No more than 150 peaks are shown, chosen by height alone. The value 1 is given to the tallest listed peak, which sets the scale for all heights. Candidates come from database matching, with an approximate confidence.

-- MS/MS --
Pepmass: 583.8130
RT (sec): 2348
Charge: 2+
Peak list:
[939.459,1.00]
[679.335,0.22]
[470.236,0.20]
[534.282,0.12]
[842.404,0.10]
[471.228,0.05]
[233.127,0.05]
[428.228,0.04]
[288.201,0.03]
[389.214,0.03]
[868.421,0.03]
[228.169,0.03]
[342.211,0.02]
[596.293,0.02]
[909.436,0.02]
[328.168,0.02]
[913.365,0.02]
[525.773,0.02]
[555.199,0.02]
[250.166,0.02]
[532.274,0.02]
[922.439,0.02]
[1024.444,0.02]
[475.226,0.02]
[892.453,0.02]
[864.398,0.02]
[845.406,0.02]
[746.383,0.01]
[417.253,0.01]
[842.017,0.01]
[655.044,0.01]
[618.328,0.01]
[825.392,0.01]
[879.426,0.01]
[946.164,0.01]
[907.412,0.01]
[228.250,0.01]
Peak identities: 228.169: b2; 288.201: y2; 417.253: y3; 470.236: y7 2+; 525.773: y8-NH3 2+; 532.274: y4; 534.282: y8 2+; 618.328: b5-NH3; 679.335: y5; 825.392: y6-NH3; 842.404: y6; 879.426: b7; 922.439: y7-NH3; 939.459: y7
Assignment: VKPYFDEIR (0.70) / VKPYFEDIR (0.30)
More than one sequence is compatible with the scan.

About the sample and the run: The sample comes from Flavobacterium johnsoniae. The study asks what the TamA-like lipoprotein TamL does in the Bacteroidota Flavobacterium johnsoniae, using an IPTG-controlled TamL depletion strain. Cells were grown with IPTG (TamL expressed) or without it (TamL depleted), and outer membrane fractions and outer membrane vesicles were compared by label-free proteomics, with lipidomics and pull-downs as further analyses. Sample conditions: medium: CYE medium. The enzyme used for digestion was trypsin. Spectra from timsTOF Pro.